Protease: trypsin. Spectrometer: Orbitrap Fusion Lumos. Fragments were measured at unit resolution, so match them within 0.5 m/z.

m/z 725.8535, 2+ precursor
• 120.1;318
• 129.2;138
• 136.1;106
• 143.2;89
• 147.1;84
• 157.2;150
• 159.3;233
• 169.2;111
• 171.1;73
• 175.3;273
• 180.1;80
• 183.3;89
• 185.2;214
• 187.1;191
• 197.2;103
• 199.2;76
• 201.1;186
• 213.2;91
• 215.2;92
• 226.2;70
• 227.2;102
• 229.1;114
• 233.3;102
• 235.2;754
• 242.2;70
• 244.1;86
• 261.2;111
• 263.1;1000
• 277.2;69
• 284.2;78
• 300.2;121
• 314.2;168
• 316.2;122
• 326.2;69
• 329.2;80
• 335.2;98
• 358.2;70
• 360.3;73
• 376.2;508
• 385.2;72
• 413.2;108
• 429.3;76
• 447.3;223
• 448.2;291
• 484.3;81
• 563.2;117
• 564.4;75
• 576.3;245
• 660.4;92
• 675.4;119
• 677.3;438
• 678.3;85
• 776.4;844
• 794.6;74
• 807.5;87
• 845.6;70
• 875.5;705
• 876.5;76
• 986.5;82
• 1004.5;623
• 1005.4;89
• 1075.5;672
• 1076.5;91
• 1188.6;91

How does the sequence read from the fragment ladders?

Neutral precursor mass: 1449.692 Da, from m/z 725.8535 at charge 2+.

y series (read from the C-terminus; start 19.018, water plus a proton):
y1 175.3: +156.3 = R
y2 335.2: +159.9 = C(+57.02)
y3 448.2: +113.0 = L/I
y4 563.2: +115.0 = D
y5 677.3: +114.1 = N
y6 776.4: +99.1 = V
y7 875.5: +99.1 = V
y8 1004.5: +129.0 = E
y9 1075.5: +71.0 = A
y10 1188.6: +113.1 = L/I
Remainder from the last y ion to MH+: 262.1 = possibly D + F, or D + M(+15.99), or M + M, or V + Y (order not shown)

In the b series, reading runs from the N-terminus and begins at a proton (1.007):
b2 263.1: +262.1 = possibly D + F, or D + M(+15.99), or M + M, or V + Y (order not shown)
b3 376.2: +113.1 = L/I
b4 447.3: +71.1 = A
b5 576.3: +129.0 = E
b6 675.4: +99.1 = V

Together the steps give [gap 262.1]LAEVVNDLC[+57.0215]R, with each open stretch written as its mass. L = Leu or Ile.

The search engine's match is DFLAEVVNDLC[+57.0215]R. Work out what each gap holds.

262.1: DF, 262.095 by calculation
Total: 1449.692 Da calculated, 1449.692 Da from the precursor.

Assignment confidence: 99%
Peaks accounted for:
- immonium F, 120.1
- y1-H2O, 157.2
- y1, 175.3
- a2, 235.2
- b2, 263.1
- y2, 335.2
- b3-H2O, 358.2
- b3, 376.2
- b4, 447.3
- y3, 448.2
- y4, 563.2
- b5, 576.3
- b6, 675.4
- y5, 677.3
- y5 isotope, 678.3
- y6, 776.4
- y7, 875.5
- y7 isotope, 876.5
- b9-NH3 or y8-H2O, 986.5
- y8, 1004.5
- y8 isotope, 1005.4
- y9, 1075.5
- y9 isotope, 1076.5
- y10, 1188.6